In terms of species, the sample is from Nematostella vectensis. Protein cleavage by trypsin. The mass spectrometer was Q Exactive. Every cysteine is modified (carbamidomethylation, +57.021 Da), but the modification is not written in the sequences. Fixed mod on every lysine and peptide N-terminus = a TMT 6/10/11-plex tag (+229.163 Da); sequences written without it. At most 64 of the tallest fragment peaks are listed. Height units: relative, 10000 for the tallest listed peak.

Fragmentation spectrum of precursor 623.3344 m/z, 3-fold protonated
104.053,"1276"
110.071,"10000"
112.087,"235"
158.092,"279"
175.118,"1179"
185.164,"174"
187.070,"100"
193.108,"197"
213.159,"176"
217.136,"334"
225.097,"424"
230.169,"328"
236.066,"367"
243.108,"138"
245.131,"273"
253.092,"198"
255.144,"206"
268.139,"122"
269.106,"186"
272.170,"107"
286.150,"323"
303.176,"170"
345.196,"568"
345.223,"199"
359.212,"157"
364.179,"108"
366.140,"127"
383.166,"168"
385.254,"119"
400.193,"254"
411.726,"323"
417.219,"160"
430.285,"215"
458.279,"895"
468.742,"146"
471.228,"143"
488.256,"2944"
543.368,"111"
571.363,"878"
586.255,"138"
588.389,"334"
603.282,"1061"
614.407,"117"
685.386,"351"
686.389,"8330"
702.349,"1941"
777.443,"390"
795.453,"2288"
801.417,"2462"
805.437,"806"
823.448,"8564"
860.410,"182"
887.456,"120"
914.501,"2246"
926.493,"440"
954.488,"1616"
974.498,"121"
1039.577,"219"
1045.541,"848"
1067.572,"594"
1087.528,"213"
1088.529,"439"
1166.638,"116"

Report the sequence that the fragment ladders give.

Precursor: m/z 623.3344; charge: 3+; neutral mass: 1866.981 Da.

y ions, from the C-terminus, starting at water plus a proton (19.018):
y1 175.118: +156.100 = R
y2 303.176: +128.058 = Q
y3 417.219: +114.043 = N
y4 488.256: +71.037 = A
y5 603.282: +115.026 = D
y6 702.349: +99.067 = V
y7 801.417: +99.068 = V
y8 914.501: +113.084 = L/I
y9 1045.541: +131.040 = M
Beyond the last y ion, up to the whole peptide (MH+): 822.45 = residues not identified by this step

We read the b series from the N-terminus, starting from a proton (1.007):
b1 345.196: +344.189 = D with the terminal +229.16
b2 458.279: +113.083 = L/I
b3 571.363: +113.084 = L/I
b4 686.389: +115.026 = D
b5 823.448: +137.059 = H
b6 954.488: +131.040 = M
b7 1067.572: +113.084 = L/I
b8 1166.638: +99.066 = V

So the match is DLIDHMLVVDANQR, and its mass works out to 1866.982 Da. Note that the steps do not separate L from I.

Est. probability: 99%
Marked peaks: 104.053 (immonium M); 110.071 (immonium H); 112.087 (immonium R-NH3); 158.092 (y1-NH3); 175.118 (y1); 185.164 (int LV-CO); 187.070 (int DA); 213.159 (int LV); 217.136 (int ML-CO); 225.097 (int DH-CO); 230.169 (cleaved tag); 243.108 (int NQ); 245.131 (int ML); 253.092 (int DH); 269.106 (int HM); 286.150 (y2-NH3); 303.176 (y2); 345.196 (b1); 400.193 (y3-NH3); 417.219 (y3); 430.285 (a2); 458.279 (b2); 468.742 (b6-H2O++); 471.228 (y4-NH3); 488.256 (y4); 543.368 (a3); 571.363 (b3); 586.255 (y5-NH3); 603.282 (y5); 686.389 (b4); 702.349 (y6); 795.453 (a5); 801.417 (y7); 805.437 (b5-H2O); 823.448 (b5); 914.501 (y8); 926.493 (a6); 954.488 (b6); 1039.577 (a7); 1045.541 (y9); 1067.572 (b7); 1166.638 (b8)